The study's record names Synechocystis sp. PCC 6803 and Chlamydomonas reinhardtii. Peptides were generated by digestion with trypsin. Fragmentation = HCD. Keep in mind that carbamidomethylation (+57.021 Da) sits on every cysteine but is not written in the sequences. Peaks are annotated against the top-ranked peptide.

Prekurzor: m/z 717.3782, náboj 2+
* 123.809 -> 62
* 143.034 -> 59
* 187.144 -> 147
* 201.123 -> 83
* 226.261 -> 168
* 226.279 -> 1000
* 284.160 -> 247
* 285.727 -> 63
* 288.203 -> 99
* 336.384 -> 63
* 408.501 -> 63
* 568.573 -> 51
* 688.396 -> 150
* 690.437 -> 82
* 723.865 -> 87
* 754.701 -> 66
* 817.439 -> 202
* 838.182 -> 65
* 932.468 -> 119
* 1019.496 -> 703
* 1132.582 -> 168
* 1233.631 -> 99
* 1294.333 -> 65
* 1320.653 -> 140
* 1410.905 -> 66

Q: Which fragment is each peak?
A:
201.123: b2
284.160: b3-H2O
288.203: y2
688.396: y6
817.439: y7
932.468: y8
1019.496: y9
1132.582: y10
1233.631: y11
1320.653: y12

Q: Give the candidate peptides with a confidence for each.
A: ISTISDETVAELR (very strong, 99%)

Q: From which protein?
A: methionine--tRNA ligase (CHLRE_02g087950v5, A0A2K3E124, Chlamydomonas reinhardtii), residues 744 to 756.